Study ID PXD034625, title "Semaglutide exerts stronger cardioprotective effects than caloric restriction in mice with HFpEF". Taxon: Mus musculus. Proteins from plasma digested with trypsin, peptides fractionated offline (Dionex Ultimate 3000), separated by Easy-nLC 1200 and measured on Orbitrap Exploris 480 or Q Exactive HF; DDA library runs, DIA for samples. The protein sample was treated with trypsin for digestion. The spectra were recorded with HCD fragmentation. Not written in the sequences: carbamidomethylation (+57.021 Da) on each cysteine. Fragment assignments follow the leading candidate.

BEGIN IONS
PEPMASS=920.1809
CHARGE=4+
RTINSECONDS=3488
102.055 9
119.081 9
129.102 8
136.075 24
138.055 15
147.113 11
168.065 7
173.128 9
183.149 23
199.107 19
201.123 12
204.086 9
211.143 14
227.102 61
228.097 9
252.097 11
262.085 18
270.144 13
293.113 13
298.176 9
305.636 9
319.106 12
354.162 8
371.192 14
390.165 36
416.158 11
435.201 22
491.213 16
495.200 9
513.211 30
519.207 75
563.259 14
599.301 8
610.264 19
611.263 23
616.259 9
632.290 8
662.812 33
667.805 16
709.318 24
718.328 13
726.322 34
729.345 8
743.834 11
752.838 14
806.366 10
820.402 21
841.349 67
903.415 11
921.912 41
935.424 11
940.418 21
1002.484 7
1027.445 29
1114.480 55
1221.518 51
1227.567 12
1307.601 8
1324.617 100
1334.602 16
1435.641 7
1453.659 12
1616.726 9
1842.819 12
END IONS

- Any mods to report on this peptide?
  None to report.

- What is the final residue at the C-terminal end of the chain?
  K (lysine).

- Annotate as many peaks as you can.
  147.113 is y1+ +K, 435.201 is y3+ +CQ, 563.259 is y4+ +Q, 726.322 is y5+ +Y, 841.349 is y6+ +D, 940.418 is y7+ +V, 1027.445 is y8+ +S, 1114.480 is y9+ +S, 1227.567 is y10+ +L, 1324.617 is y11+ +P, 662.812 is y11++, 1453.659 is y12+ +E, 1616.726 is y13+ +Y, 1842.819 is y15+ +PE, 921.912 is y15++, 262.085 is b2+ +TC, 319.106 is b3+ +G, 416.158 is b4+ +P, 513.211 is b5+ +P, 610.264 is b6+ +P, 820.402 is b8+ +PI, 935.424 is b9+ +D, 1221.518 is b12+ +NGD, 1334.602 is b13+ +I, 1435.641 is b14+ +T, 129.102 is y1-H2O+, 1307.601 is y11-NH3+, 718.328 is y12-H2O++, 495.200 is b5-H2O+, 173.128 is internal-SL-CO, 183.149 is internal-PI-CO, 199.107 is internal-PE-CO, 201.123 is internal-SL, 211.143 is internal-PI, 227.102 is internal-PE, 293.113 is internal-EY, 298.176 is internal-SLP, 390.165 is internal-PEY, 519.207 is internal-PEYE, 599.301 is internal-PLSSVD, 616.259 is internal-PEYEP, 729.345 is internal-PEYEPL, 102.055 is E immonium, 136.075 is Y immonium

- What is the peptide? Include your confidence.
  TCGPPPPIDNGDITSLSLPEYEPLSSVDYQCQK (prob. 0.99)